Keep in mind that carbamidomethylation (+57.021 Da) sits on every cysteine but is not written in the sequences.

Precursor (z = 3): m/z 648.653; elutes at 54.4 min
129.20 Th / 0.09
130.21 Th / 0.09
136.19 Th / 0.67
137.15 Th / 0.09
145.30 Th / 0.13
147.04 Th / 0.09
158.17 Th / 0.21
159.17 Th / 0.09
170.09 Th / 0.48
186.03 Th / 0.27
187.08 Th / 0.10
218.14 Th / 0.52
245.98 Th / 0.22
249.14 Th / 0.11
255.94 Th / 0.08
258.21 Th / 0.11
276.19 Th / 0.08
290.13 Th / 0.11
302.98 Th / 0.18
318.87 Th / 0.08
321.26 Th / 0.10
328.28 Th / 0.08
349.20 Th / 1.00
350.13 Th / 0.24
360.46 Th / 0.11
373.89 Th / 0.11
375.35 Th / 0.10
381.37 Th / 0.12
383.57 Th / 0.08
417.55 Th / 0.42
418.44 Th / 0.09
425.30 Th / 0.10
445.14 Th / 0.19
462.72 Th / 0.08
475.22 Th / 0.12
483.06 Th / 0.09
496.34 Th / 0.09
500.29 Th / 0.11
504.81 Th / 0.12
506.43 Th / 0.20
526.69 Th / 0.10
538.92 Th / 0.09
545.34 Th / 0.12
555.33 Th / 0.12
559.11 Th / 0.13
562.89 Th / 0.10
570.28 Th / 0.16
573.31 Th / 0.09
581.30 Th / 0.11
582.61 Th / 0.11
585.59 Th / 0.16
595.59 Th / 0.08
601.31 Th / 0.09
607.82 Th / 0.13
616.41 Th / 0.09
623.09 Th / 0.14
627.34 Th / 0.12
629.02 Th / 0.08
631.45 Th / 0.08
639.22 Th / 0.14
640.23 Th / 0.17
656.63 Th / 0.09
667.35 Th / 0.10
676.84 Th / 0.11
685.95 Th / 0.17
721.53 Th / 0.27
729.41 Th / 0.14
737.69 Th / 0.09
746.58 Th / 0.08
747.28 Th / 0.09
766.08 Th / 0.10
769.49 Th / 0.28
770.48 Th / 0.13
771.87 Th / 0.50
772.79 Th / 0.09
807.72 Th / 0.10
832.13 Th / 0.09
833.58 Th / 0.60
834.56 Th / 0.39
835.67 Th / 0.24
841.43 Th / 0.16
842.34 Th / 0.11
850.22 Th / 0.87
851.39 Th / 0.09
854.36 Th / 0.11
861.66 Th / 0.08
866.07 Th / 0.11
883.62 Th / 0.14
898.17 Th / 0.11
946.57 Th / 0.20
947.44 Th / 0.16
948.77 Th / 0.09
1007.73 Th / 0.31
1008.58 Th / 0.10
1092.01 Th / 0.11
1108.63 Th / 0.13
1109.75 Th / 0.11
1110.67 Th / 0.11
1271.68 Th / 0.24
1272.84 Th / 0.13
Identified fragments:
ion	m/z
y1	147.04
y3	375.35
y5	667.35
y8	1007.73
y9	1108.63
y10	1271.68
y11 2+	685.95
y12 2+	721.53
y13 2+	771.87
y15 2+	850.22
b2	245.98
b3	302.98
b12 2+	639.22
a2	218.14
imm. Y	136.19
y8 M+1	1008.58
y9 M+1	1109.75
y10 M+1	1272.84
Possible sequences:
1. NMGVTAVYTPKDYELDK	0.99
Molecular formula: C86H134N20O29S
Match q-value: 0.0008
Taxon: Methylorubrum extorquens
Neutral mass: 1942.937 Da

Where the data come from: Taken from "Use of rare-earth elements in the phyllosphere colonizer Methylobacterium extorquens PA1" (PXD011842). This one is from Methylorubrum extorquens PA1. Sample details: strain: PA1; material: bacterial cells. Enzymatic digestion was performed using trypsin. Mass spectrometer Orbitrap Fusion, fragmentation HCD. Fragment tolerance: 0.5 m/z.